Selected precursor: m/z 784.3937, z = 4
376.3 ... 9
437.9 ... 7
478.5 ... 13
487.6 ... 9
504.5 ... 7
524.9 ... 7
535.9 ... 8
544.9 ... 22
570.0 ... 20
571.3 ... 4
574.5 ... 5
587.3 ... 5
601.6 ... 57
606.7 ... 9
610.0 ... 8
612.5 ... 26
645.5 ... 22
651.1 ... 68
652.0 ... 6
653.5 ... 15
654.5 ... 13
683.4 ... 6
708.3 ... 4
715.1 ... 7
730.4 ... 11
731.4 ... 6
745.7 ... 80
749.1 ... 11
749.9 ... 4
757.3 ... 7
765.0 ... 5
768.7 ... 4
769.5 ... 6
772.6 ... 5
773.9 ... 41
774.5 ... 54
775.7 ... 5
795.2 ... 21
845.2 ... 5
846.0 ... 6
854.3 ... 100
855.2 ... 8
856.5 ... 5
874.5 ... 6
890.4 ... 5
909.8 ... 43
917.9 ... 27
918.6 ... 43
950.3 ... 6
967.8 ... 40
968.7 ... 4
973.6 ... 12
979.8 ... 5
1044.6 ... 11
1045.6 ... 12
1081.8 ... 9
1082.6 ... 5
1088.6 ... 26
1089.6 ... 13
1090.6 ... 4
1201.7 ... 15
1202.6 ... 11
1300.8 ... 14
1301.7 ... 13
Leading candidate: (tmt)-INIC(cam)GSVDIVQC(cam)GPSSAVC(cam)M(ox)HDLK(tmt)
ID confidence: 99%
Modified residues: a TMT 6/10/11-plex tag on the N-terminus, carbamidomethylation on C4, carbamidomethylation on C12, carbamidomethylation on C19, oxidation on M20 and a TMT 6/10/11-plex tag on K24
Calculated monoisotopic mass: 3133.5434 Da
Precursor mass error: +0.7 ppm
Protein match: Cation-independent mannose-6-phosphate receptor (IGF2R, P11717)
Residues: 66-89
Precursor neutral mass: 3133.546 Da
Order not fixed by the main ion series: I1-C4, G5-S6, P14-S15, C19-L23
Identified fragments:
* 376.3 = y1
* 524.9 = y6 2+
* 544.9 = b8 2+
* 574.5 = y7 2+
* 601.6 = b9 2+
* 610.0 = y8 2+
* 612.5 = y14 3+
* 645.5 = y15 3+
* 651.1 = b10 2+
* 653.5 = y9 2+
* 730.4 = b4
* 731.4 = b4 isotope
* 745.7 = y11 2+
* 765.0 = y12-H2O 2+
* 769.5 = b5-H2O
* 773.9 = y12 2+
* 795.2 = b12 2+
* 854.3 = y13 2+
* 856.5 = b6-H2O
* 874.5 = b6
* 917.9 = y14 2+
* 967.8 = y15 2+
* 973.6 = b7
* 1081.8 = y17 2+
* 1088.6 = b8
* 1089.6 = b8 isotope
* 1201.7 = b9
* 1202.6 = b9 isotope
* 1300.8 = b10
* 1301.7 = b10 isotope

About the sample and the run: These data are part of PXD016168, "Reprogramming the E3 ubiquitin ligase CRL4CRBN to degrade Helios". Sample from Homo sapiens. Sample conditions: run type: fraction series; strain: Jurkat; material: cells; health: T-cell acute lymphoblastic leukemia cell line; time: 4 hours; tmt channels: vehicle (DMSO) x3, ALV1 1 µM, ALV2 1 µM; fraction: 21. Enzyme used for proteolysis: trypsin. For these measurements the instrument was Orbitrap Fusion Lumos and fragmentation was done by CID. Expect fragment mass errors of up to 0.5 m/z.